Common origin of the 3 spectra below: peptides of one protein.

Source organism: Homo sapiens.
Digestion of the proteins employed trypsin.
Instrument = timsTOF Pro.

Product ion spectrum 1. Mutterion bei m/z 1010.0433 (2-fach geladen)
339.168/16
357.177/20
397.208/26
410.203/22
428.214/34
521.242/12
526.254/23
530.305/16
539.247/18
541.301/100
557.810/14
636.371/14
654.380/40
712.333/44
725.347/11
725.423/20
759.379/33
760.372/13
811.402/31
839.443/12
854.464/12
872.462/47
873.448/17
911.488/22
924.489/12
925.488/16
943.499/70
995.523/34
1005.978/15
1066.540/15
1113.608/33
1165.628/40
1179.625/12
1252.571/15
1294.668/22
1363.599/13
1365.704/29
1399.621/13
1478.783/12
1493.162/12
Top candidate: EVQALIAEGIALVWESYK (0.99)
Ions assigned: y3 (397.208) | y4 (526.254) | y5 (712.333) | y6 (811.402) | y7 (924.489) | y8 (995.523) | y10 (1165.628) | y11 (1294.668) | y12 (1365.704) | y13 (1478.783) | b3 (357.177) | b4 (428.214) | b5 (541.301) | b6 (654.380) | b7 (725.423) | b8 (854.464) | b9 (911.488) | b3-H2O (339.168) | b4-H2O (410.203) | b6-H2O (636.371)
Probable second peptide in the scan: EVYFMGLIDILTQYDAK/2 at m/z 1010.01, with b4 (539.247) | y6 (725.347) | y9 (1066.540) | y10 (1179.625)

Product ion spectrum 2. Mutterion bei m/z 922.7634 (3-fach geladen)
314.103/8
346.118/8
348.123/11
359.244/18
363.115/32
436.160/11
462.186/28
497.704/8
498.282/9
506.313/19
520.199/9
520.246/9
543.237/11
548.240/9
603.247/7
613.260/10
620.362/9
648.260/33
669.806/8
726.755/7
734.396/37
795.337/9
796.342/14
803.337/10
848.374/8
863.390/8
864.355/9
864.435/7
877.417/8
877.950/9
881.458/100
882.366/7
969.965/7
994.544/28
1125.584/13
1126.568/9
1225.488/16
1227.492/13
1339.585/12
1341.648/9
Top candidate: C[+71.0371]GMVWFSEDVLSTDMIFNNFLAR (0.99)
Ions assigned: y3 (359.244) | y4 (506.313) | y5 (620.362) | y6 (734.396) | y7 (881.458) | y8 (994.544) | y9 (1125.584) | y11 (1341.648) | b3 (363.115) | b4 (462.186) | b5 (648.260) | b6 (795.337) | b7 (882.366) | b10 (1225.488) | y7-NH3 (864.435) | b7-H2O (864.355) | internal TDM (348.123)

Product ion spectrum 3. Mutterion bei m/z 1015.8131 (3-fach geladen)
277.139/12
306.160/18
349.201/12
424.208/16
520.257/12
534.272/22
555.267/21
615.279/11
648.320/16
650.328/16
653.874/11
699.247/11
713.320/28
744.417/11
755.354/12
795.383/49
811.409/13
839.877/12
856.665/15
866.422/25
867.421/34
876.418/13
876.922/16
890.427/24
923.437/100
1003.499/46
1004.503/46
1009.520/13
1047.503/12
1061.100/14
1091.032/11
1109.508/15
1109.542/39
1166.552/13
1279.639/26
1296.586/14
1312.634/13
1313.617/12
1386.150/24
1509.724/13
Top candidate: FQFPPSWLYIDNIEGEWGAFNDIMR (0.99)
Ions assigned: y2 (306.160) | y4 (534.272) | y5 (648.320) | y6 (795.383) | y7 (866.422) | y8 (923.437) | y9 (1109.508) | y9^2 (555.267) | b4 (520.257) | b7 (890.427) | b8 (1003.499) | b9 (1166.552) | b10 (1279.639) | b8+i (1004.503)

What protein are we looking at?
Cytoplasmic dynein 1 heavy chain 1 (DYNC1H1, Q14204).